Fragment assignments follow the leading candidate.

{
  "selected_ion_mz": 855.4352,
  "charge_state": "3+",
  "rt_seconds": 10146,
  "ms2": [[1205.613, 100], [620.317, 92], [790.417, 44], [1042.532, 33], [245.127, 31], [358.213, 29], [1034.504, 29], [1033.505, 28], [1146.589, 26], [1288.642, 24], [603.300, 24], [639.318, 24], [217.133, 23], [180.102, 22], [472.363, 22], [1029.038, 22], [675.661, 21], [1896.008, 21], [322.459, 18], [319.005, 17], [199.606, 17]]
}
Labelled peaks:
217.133 → internal PF-CO
245.127 → internal PF
603.300 → b11²⁺
620.317 → y5
790.417 → y7
1033.505 → y9
1034.504 → y9 iso1
1042.532 → b10
1146.589 → y10
1205.613 → b11
Candidates:
#1 (pyro)-QPGSAFKPFVYAAAIDQGIPANYR (confidence 0.90)
Mods: cyclisation to pyroglutamate on the N-terminus; Cleavages seen: 6 of 23; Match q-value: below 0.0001; Observed mass: 2563.284 Da; Order not fixed by the main ion series: Q1-V10, D16-Q17, G18-I19, P20-R24

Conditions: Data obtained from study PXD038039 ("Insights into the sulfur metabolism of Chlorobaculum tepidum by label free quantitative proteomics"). Biological source: Chlorobaculum tepidum TLS. Conditions of this sample: material: whole cell lysate; time: 40 hours post incubation. Cleavage enzyme: trypsin. Fragmentation technique: HCD.